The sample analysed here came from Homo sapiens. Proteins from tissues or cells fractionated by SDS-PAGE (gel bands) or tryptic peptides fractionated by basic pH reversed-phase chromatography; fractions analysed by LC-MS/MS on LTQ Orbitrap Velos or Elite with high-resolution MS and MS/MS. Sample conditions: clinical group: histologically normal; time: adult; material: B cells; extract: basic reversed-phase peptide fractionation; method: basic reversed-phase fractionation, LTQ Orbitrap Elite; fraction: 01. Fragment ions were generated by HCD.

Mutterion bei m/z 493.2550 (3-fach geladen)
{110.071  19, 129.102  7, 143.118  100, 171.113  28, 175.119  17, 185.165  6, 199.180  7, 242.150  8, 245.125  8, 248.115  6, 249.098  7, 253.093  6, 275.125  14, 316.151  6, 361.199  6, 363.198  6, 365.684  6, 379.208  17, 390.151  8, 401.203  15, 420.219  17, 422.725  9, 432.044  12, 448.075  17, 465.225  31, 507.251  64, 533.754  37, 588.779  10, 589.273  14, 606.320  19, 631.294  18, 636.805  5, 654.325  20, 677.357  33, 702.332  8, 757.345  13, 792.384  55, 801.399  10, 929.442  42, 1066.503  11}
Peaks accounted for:
175.119	y(1) +R
363.198	y(3) +TS
420.219	y(4) +G
507.251	y(5) +S
606.320	y(6) +V
677.357	y(7) +A
792.384	y(8) +D
929.442	y(9) +H
465.225	y(9)²⁺
1066.503	y(10) +H
533.754	y(10)²⁺
654.325	y(12)²⁺ +LQ
171.113	b(2) +AV
801.399	b(7)
401.203	b(7)²⁺
245.125	y(2)-NH3
588.779	y(11)-H2O²⁺
589.273	y(11)-NH3²⁺
143.118	a(2)
242.150	int LQ
253.093	int HD
275.125	int HH
379.208	int LQH
390.151	int HHD
110.071	imm. H
Ranked matches:
1. AVLQHHDAVSGTSR - 99%
Modified residues: none
Formula: C61H100N22O21
Theoretical neutral mass: 1476.7433 Da
Precursor mass error: -0.1 ppm
From protein: Lysosomal alpha-mannosidase (MAN2B1, O00754)
Location: 441-454
Precursor neutral mass: 1476.743 Da
Residues the ladder does not order: A1-V2, L3-Q4, T12-S13